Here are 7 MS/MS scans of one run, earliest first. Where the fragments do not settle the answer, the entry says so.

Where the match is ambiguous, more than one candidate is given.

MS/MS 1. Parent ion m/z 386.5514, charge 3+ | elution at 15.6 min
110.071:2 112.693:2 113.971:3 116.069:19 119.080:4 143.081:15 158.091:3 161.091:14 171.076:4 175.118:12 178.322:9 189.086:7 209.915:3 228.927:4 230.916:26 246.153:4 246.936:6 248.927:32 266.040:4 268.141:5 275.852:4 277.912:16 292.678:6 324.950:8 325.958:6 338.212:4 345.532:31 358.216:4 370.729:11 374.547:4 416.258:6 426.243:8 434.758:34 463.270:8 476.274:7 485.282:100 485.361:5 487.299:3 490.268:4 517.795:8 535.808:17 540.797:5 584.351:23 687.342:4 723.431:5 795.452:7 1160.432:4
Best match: STTQRPAGIAR (confident, 99%)
Chemical formula: C47H84N18O16
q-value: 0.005
Observed mass: 1156.632 Da
Ions assigned:
485.282	y9++
434.758	y8++
584.351	y6
535.808	y10++
161.091	a2
175.118	y1
370.729	y7++
426.243	y8-NH3++
476.274	y9-H2O++
189.086	b2
416.258	y4
292.678	y6++
723.431	y7-NH3
171.076	b2-H2O
246.153	y2
158.091	y1-NH3
487.299	y5

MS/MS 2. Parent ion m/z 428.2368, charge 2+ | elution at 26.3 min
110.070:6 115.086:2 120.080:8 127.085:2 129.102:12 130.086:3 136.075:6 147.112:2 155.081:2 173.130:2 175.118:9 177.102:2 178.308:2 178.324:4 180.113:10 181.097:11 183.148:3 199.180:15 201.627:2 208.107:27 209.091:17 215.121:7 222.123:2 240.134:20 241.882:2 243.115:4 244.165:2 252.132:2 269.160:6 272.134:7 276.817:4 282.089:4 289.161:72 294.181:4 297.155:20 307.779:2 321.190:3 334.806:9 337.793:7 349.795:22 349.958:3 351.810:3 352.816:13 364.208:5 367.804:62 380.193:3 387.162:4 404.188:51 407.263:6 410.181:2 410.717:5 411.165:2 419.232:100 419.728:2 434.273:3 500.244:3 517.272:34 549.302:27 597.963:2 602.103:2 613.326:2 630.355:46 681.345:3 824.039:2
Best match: QPLIDNR (confident, 98%)
Chemical formula: C36H62N12O12
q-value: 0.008
Observed mass: 854.459 Da
Ions assigned:
419.232	precursor-H2O++
289.161	y2
404.188	y3
630.355	y5
517.272	y4
549.302	b5-H2O
208.107	b2-H2O
209.091	b2-NH3
175.118	y1
272.134	y2-NH3
364.208	y6++
387.162	y3-NH3
434.273	b4-H2O
500.244	y4-NH3
321.190	b3-H2O
613.326	y5-NH3
419.728	precursor-NH3++

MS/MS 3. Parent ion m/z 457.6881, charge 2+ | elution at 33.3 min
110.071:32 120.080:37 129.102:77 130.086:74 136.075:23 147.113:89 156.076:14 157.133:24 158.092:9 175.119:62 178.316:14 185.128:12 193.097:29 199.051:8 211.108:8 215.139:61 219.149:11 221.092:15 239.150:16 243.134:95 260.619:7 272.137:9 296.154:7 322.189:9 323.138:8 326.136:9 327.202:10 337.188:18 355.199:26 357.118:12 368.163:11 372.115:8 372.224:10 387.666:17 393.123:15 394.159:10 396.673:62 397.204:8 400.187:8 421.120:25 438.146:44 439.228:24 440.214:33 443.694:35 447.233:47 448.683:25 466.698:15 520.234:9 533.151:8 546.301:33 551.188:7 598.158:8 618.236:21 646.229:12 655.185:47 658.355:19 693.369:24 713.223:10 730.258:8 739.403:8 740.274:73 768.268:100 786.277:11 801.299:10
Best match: unidentified
Observed mass: 913.362 Da

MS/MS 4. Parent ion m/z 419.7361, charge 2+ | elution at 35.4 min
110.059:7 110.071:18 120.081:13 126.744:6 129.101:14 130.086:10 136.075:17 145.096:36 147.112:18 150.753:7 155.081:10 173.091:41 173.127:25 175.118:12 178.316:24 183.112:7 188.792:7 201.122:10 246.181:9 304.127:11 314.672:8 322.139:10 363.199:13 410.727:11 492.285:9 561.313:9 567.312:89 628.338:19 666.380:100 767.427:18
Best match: ATSSFVVK (likely, 75%); else something else (unlikely, 25%)
Observed mass: 837.458 Da
Ions assigned:
666.380	y6
173.091	b2
145.096	a2
767.427	y7
147.112	y1
129.101	y1-H2O
120.081	immonium F
304.127	int SSF-H2O
410.727	precursor-H2O++
322.139	int SSF
130.086	y1-NH3
155.081	b2-H2O
246.181	y2

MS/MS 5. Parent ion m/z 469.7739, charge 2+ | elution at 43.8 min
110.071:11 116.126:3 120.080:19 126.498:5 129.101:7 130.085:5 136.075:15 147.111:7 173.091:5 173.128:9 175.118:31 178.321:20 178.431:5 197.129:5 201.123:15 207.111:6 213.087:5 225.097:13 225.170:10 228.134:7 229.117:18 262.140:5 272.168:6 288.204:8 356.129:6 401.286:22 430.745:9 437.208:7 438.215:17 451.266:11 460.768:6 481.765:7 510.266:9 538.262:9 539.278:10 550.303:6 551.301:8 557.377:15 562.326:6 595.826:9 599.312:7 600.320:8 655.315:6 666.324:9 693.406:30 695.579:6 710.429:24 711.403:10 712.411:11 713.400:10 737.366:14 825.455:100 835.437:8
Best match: LSAHELLR (possible, 60%); else something else (possible, 40%)
Observed mass: 937.533 Da
Ions assigned:
825.455	y7
175.118	y1
401.286	y3
201.123	b2
110.071	immonium H
173.128	a2
538.262	b5
510.266	a5
288.204	y2
460.768	precursor-H2O++

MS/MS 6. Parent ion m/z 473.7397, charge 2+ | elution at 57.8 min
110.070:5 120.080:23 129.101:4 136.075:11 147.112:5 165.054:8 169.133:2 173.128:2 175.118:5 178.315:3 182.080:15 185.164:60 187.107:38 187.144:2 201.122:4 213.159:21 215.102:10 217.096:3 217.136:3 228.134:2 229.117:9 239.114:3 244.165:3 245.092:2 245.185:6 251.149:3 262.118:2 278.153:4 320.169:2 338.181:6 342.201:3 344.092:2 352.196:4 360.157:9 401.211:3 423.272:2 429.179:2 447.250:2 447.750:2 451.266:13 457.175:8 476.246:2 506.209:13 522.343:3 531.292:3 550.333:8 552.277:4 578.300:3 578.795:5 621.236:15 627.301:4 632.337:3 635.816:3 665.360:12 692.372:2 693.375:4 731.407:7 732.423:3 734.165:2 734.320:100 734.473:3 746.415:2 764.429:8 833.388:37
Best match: IVIDC[Nethylmaleimide]MK (probable, 95%)
Chemical formula: C41H71N9O12S2
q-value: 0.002
Observed mass: 945.465 Da
Ions assigned:
734.320	y5
185.164	a2
833.388	y6
213.159	b2
621.236	y4
506.209	y3
229.117	int ID
457.175	int IDC[Nethylmaleimide]
147.112	y1
201.122	int ID-CO
278.153	y2
129.101	y1-H2O
344.092	int DC[Nethylmaleimide]

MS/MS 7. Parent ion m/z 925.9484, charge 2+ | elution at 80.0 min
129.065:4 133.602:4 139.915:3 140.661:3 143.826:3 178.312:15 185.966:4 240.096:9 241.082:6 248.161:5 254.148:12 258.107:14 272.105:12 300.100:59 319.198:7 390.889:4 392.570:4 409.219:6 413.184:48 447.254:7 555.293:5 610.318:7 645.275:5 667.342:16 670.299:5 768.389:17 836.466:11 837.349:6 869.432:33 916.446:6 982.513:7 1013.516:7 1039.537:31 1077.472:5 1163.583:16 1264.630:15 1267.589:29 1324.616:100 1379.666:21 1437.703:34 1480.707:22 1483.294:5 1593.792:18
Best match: EQLTDTC[Nethylmaleimide]VNSLLAYR (confident, 99%)
Chemical formula: C79H127N21O28S
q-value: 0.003
Observed mass: 1849.882 Da
Ions assigned:
1480.707	y12
1379.666	y11
1593.792	y13
1163.583	y9
1264.630	y10
258.107	b2
836.466	y7
240.096	b2-H2O
409.219	y3
241.082	b2-NH3
670.299	b6-H2O
Another precursor seems to contribute: AC[Nethylmaleimide]LLGC[Nethylmaleimide]GLTTGYGAATK (2+), giving y2 248.161, b2 300.100, y3 319.198, b3 413.184, y5 447.254, y6 610.318, y7 667.342, y8 768.389, y9 869.432, y10 982.513, y11 1039.537, y12 1267.589, y13 1324.616, y14 1437.703

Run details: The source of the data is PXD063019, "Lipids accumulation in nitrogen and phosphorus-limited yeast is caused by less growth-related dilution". The study covers Yarrowia lipolytica and Rhodotorula toruloides. Experimental condition: strain: IFO0880; material: cells; method: label-free data-dependent acquisition, Orbitrap Fusion Lumos. Protease used: trypsin. Fragmentation: HCD.